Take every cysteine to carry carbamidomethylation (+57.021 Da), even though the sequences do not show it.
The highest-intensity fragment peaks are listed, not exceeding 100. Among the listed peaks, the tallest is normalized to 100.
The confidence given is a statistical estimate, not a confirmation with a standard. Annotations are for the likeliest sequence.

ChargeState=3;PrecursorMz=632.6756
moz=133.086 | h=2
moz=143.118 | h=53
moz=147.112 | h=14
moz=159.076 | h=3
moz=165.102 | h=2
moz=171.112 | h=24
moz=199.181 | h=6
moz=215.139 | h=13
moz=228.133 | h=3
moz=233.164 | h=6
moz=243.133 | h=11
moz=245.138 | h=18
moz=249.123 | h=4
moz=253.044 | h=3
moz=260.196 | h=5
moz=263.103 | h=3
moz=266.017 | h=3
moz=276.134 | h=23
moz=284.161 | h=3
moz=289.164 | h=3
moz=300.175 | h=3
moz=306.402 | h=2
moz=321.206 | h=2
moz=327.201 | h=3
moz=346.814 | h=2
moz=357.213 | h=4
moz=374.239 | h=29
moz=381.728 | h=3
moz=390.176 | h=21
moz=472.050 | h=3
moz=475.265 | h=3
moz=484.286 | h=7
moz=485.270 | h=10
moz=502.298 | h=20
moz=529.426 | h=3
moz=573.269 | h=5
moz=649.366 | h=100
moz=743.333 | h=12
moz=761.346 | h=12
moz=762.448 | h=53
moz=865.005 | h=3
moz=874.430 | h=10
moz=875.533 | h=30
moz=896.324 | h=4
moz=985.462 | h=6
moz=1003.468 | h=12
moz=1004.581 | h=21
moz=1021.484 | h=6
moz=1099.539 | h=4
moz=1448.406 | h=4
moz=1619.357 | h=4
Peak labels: y1 +K = 147.112, y2 +L = 260.196, y3 +N = 374.239, y4 +Q = 502.298, y5 +F = 649.366, y6 +I = 762.448, y6++ = 381.728, y7 +I = 875.533, y8 +E = 1004.581, b2 +GL = 171.112, b3 +G = 228.133, b10 = 1021.484, y3-NH3 = 357.213, y4-H2O = 484.286, y4-NH3 = 485.270, b6-H2O = 573.269, b8-H2O = 761.346, b9-H2O = 874.430, b10-H2O = 1003.468, a2 = 143.118, internal GT = 159.076, internal TI = 215.139, internal IE = 243.133, internal TF = 249.123, internal FD = 263.103, internal FQ = 276.134, internal FQN = 390.176
Peptide: GLGTFDSTIEIIFQNLK
Probability correct: 99%
Other contenders: none found
Mods: none
Error: +0.5 ppm
Bond coverage: 10 of 16
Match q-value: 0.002
Order taken from the database: G1-L2, T4-I9

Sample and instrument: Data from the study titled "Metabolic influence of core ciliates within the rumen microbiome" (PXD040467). The sample was sourced from Bos taurus. Sample details: material: rumen fluid; extract: SDS lysate, in-gel tryptic digest. Protease for the digest: trypsin. Data were collected on Q Exactive HF.